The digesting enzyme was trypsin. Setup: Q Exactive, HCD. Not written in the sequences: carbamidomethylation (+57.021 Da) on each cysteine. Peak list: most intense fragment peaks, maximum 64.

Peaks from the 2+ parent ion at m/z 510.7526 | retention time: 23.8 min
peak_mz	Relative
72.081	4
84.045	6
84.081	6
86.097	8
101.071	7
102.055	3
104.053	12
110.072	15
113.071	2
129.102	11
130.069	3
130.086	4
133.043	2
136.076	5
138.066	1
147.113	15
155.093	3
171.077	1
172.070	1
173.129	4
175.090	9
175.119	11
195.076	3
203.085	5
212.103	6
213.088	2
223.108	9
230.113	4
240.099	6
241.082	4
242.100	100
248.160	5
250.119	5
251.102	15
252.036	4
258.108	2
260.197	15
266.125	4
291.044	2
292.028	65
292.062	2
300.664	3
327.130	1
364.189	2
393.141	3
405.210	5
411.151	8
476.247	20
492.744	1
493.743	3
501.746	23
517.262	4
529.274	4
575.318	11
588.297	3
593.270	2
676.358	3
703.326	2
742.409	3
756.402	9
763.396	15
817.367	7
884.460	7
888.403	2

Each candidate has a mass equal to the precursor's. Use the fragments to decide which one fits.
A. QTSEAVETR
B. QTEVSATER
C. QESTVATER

Answer C: QESTVATER.

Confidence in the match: secure, 99%
Annotation:
immonium V: 72.081
immonium E-18: 84.045
a1: 101.071
immonium E: 102.055
y1: 175.119
a2: 230.113
b2-18: 240.099
b2-17: 241.082
b2: 258.108
b3-18: 327.130
y3: 405.210
y4: 476.247
parent-18^2: 501.746
y5: 575.318
y6: 676.358
y7: 763.396
Probably mixed in: MANDAGPDTK (2+, m/z 510.23): y1 147.113, b2 203.085, y2 248.160, y5 517.262, y6 588.297, y7 703.326, y8 817.367, y9 888.403